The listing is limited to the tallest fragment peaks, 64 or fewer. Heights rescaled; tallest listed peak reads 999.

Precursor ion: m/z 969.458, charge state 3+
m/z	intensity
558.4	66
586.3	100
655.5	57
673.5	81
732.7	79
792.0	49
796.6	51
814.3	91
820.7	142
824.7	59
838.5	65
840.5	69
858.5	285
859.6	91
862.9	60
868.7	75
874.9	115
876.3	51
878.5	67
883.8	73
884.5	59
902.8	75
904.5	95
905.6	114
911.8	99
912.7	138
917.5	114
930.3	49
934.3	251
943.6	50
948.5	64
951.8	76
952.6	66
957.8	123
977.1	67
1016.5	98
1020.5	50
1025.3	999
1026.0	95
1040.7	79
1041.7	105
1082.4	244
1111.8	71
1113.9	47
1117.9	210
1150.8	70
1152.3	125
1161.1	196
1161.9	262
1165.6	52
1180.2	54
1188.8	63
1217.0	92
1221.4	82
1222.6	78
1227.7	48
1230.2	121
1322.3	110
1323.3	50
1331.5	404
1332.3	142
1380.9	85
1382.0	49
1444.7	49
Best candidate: GVEYHSANPPLYDSSTFHQTSLGGDVK 90%
Modified residues: none
Formula: C128H188N34O44
Backbone bonds with an ion: 14 of 26
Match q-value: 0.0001
Species: Staphylococcus aureus
Residues whose order the peaks leave open: G1-V2, Y4-H5, P9-L11, Y12-D13, S14-T16, Q19-L22, G23-D25
Peak labels: y9 (904.5), y10 (1041.7), y11 (1188.8), y14^2 (732.7), y19^2 (1025.3), y20^2 (1082.4), y21^2 (1117.9), y22^2 (1161.1), y24^3 (874.9), y25^3 (917.5), b5 (586.3), b6 (673.5), b8 (858.5), b11 (1165.6), b22^2 (1217.0), b25^2 (1331.5), b26^2 (1380.9), y22-H2O^2 (1152.3), b6-H2O (655.5), b8-H2O (840.5), b25-H2O^2 (1322.3), b8+i (859.6)

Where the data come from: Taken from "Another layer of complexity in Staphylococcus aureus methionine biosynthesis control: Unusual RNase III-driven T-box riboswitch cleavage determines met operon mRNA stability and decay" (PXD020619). Sample organism: Staphylococcus aureus subsp. aureus str. Newman. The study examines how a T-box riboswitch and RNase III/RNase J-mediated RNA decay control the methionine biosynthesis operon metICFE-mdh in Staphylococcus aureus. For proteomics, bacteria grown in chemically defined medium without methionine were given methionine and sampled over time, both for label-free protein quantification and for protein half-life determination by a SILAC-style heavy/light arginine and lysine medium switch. Proteins were proteolysed with trypsin. Spectra were acquired by CID fragmentation. Expect fragment mass errors of up to 0.5 m/z.